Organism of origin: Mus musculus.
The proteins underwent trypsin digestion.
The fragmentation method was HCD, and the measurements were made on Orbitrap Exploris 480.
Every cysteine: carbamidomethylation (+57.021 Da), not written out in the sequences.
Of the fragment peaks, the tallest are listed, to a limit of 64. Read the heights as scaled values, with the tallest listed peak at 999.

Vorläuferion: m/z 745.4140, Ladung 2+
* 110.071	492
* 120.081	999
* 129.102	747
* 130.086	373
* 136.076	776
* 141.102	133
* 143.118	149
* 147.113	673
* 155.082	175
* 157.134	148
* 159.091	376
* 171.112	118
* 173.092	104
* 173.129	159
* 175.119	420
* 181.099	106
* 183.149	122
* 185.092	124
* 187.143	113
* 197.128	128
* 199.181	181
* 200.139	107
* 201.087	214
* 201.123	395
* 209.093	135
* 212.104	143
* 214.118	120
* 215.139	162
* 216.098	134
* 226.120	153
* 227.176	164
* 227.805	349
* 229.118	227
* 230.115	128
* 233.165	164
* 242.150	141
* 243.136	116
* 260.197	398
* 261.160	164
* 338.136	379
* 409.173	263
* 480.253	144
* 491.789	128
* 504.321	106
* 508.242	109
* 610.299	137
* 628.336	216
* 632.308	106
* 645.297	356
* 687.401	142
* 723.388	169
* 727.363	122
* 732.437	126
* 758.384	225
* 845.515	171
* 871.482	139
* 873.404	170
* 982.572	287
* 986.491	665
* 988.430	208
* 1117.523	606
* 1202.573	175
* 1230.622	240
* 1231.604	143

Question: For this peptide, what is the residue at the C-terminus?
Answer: K (lysine).

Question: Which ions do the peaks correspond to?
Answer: {"147.113": "y1", "260.197": "y2", "504.321": "y4", "732.437": "y6", "845.515": "y7", "982.572": "y8", "491.789": "y8(2+)", "209.093": "b2", "338.136": "b3", "409.173": "b4", "508.242": "b5", "645.297": "b6", "758.384": "b7", "871.482": "b8", "986.491": "b9", "1117.523": "b10", "1230.622": "b11", "129.102": "y1-18", "130.086": "y1-17", "181.099": "a2", "110.071": "immonium H"}

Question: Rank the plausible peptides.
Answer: (-17.03)-QPEAVHLLDMILK - probable

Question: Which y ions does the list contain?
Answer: y1, y2, y4, y6, y7 and y8.

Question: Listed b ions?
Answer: b2, b3, b4, b5, b6, b7, b8, b9, b10 and b11.

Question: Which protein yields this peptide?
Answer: MKIAA0225 protein (Nup205, Q6ZQG1), residues 91 to 103.

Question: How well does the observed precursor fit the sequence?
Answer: With a calculated m/z of 745.4078, the error comes to +8.3 ppm.